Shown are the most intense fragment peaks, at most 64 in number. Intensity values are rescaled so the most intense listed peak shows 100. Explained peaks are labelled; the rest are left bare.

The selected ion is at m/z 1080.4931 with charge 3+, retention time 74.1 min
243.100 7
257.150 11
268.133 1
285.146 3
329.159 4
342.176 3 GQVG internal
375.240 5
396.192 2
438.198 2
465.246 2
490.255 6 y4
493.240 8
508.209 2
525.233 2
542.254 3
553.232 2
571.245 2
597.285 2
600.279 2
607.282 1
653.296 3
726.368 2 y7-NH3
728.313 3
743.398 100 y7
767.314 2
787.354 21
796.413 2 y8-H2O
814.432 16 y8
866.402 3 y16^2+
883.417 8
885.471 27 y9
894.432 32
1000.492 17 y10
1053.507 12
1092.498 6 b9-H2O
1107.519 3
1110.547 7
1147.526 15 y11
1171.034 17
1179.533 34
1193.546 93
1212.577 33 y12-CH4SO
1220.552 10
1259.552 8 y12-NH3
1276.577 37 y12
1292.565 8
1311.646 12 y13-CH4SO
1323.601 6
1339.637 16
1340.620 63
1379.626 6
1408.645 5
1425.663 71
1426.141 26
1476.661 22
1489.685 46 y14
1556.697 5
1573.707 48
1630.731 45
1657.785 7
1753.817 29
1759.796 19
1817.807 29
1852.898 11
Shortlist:
1. HEEEMNALRGQVGGEINVEM[Oxidation]DAAPGVDLSR | 0.90
PTMs: oxidation on M20
Mass error: -12.6 ppm
Intensity explained: 32%
Observed mass: 3238.457 Da

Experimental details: Biological source: Homo sapiens. Recorded for this sample: material: skin tissue, formalin-fixed paraffin-embedded, laser-capture microdissected; clinical group: normal skin. The digest was prepared with trypsin. Source instrument: LTQ Orbitrap.